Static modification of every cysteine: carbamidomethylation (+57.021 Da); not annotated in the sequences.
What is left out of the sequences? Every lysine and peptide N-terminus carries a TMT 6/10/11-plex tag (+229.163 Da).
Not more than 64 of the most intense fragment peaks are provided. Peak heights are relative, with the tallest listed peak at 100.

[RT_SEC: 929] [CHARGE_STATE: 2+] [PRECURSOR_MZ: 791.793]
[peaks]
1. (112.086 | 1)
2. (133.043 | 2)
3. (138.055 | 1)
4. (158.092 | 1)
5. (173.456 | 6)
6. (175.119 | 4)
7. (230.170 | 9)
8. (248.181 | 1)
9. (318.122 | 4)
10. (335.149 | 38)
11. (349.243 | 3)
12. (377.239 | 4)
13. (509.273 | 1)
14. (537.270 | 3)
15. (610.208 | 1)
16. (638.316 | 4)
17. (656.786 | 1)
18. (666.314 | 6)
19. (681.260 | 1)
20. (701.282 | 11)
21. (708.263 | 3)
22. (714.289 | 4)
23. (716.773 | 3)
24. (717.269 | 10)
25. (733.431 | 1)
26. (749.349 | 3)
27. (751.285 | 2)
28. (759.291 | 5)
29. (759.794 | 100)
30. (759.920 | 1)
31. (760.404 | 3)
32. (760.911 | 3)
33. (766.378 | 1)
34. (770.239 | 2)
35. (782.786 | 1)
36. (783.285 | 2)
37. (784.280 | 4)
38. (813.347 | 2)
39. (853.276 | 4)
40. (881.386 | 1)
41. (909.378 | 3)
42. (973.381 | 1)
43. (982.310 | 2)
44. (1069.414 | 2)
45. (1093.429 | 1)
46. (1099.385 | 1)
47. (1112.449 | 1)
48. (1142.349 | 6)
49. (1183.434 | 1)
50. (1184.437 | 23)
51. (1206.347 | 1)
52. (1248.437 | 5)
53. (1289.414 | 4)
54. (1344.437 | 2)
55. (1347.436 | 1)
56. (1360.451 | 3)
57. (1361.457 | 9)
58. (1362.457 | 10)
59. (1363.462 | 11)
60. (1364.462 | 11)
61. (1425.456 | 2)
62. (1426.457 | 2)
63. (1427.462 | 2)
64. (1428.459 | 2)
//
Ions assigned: 759.79 is parent-CH4SO++ | 335.15 is y2 | 1184.44 is b7-CH4SO | 230.17 is cleaved tag | 666.31 is b3 | 1142.35 is y8-CH4SO | 1248.44 is b7 | 377.24 is b1 | 638.32 is a3 | 853.28 is y6-CH4SO | 175.12 is y1 | 318.12 is y2-NH3 | 749.35 is b4-CH4SO | 349.24 is a1 | 537.27 is b2 | 909.38 is b5-CH4SO | 783.29 is parent-NH3++ | 770.24 is y5 | 133.04 is imm(C(cam)) | 813.35 is b4 | 1069.41 is b6-CH4SO | 610.21 is y4 | 1206.35 is y8 | 782.79 is parent-H2O++ | 158.09 is y1-NH3 | 112.09 is imm(R-NH3) | 973.38 is b5 | 509.27 is a2
Candidates, best first:
* FCEM[+15.9949]CCDCR (prob. 99%)
Chemical formula: C57[13C]4H96N17[15N]O21S5
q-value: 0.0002
Source protein: Serine/threonine-protein phosphatase 4 regulatory subunit 1 (PPP4R1, Q8TF05)
Organism: Homo sapiens
Precursor neutral mass: 1581.571 Da
Order taken from the database: C6-D7

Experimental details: Species of origin: Homo sapiens. Sample conditions: material: sperm from semen; clinical group: normal. enzyme=trypsin. Instrument and fragmentation method: Orbitrap Fusion, HCD.